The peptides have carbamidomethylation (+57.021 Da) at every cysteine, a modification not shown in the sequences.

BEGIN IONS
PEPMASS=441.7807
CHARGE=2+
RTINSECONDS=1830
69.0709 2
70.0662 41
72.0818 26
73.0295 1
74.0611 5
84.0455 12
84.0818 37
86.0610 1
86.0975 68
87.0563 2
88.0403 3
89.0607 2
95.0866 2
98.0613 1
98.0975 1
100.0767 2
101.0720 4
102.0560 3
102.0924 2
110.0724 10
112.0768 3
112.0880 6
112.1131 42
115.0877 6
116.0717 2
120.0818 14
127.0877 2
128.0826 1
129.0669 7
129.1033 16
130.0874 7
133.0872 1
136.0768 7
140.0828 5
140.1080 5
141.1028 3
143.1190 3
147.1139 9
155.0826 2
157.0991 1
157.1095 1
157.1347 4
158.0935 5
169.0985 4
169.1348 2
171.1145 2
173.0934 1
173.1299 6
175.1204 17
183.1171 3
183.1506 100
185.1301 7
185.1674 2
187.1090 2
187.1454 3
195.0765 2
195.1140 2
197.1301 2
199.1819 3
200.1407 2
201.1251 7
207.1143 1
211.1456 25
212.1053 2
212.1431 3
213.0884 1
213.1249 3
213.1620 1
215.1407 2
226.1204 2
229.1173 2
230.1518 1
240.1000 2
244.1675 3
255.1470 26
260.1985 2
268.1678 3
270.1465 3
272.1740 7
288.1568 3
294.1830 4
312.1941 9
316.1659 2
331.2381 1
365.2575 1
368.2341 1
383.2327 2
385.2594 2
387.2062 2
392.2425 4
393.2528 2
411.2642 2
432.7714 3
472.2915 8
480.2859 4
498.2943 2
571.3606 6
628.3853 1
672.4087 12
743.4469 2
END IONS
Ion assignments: y1 at 175.1204 | y2 at 272.1740 | y3 at 385.2594 | y4 at 472.2915 | b2 at 201.1251 | b4 at 411.2642 | b5 at 498.2943 | y1-H2O at 157.1095 | y1-NH3 at 158.0935 | y2-NH3 at 255.1470 | y3-NH3 at 368.2341 | b2-H2O at 183.1171 | b4-H2O at 393.2528 | b5-H2O at 480.2859 | a2 at 173.1299 | precursor-H2O++ at 432.7714 | imm(P) at 70.0662 | imm(L/I) at 86.0975 | imm(R-NH3) at 112.0880
First choice: SLIPSIPR
Match confidence: confident, 98%
PTMs: none
Calculated mass: 881.5335 Da
Intensity explained: 30%
Bond coverage: 5 of 7
From protein: non-specific serine/threonine protein kinase (ULK2, H0VG05)
Taxon: Cavia porcellus
Neutral mass: 881.547 Da
Residues whose order the peaks leave open: S1-L2, I3-P4

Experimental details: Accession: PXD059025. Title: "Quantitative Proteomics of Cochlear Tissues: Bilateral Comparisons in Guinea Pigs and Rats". Species in the dataset: Rattus norvegicus and Cavia porcellus. Recorded for this sample: run type: fraction series; material: cochlea (whole tissue); health: healthy; extract: SDS-PAGE in-gel trypsin digest; fraction: gel slice 2. Proteins were subjected to digestion with trypsin. MS instrument: Q Exactive | fragmentation: HCD.